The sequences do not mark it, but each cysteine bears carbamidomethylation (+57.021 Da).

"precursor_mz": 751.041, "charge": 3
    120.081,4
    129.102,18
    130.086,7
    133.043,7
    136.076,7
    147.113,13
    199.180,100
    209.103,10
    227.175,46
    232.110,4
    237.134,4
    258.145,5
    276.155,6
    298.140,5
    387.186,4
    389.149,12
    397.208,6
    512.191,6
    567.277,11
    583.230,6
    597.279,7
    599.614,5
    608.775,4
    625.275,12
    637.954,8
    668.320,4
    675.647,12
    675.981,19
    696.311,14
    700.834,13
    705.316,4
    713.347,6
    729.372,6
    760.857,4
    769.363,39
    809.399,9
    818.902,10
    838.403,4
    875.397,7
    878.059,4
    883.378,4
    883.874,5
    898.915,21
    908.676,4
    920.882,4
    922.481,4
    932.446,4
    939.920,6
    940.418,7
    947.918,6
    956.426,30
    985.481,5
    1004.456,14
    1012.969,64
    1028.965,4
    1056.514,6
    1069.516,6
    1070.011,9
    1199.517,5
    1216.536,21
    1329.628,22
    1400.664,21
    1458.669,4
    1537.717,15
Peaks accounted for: 120.081 imm(F); 129.102 y1-H2O; 130.086 y1-NH3; 133.043 imm(C(cam)); 136.076 imm(Y); 147.113 y1; 199.180 a2; 209.103 HA internal; 227.175 b2; 237.134 VH internal; 258.145 y2-H2O; 276.155 y2; 387.186 y3-NH3; 389.149 LDC internal; 512.191 DCVH internal; 567.277 y4; 608.775 y9(2+); 637.954 y15(3+); 675.647 y16(3+); 675.981 y16(3+) isotope; 700.834 y11(2+); 713.347 y17(3+); 760.857 y12-NH3(2+); 769.363 y12(2+); 818.902 y13(2+); 838.403 y6; 898.915 y14(2+); 922.481 b8; 947.918 y15-NH3(2+); 956.426 y15(2+); 985.481 y7; 1004.456 y16-NH3(2+); 1012.969 y16(2+); 1056.514 y8; 1069.516 y17(2+); 1070.011 y17(2+) isotope; 1199.517 y9-NH3; 1216.536 y9; 1329.628 y10; 1400.664 y11; 1537.717 y12
Call: IILDCVHAICAFRDYQEK
Confidence: near certain
Mods: only the fixed ones
Molecular formula: C99H155N27O29S2
Backbone bonds with an ion: 15 of 17
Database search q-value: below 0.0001
Protein: EIF-2-alpha kinase activator GCN1 (LOC113504678, A0A7E5WRW0)
Protein's organism: Trichoplusia ni
Stretches of unproven order: R13-D14, Y15-Q16

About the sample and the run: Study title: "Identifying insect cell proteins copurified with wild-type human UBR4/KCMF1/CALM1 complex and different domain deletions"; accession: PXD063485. Organism: Trichoplusia ni. Recorded for this sample: strain: High Five cells; material: purified recombinant human UBR4/KCMF1/CALM1 complex with copurified insect proteins; extract: HisTrap affinity and size-exclusion purification. The proteins had been digested by trypsin. Fragment spectra were generated by HCD and measured on Orbitrap Exploris 480.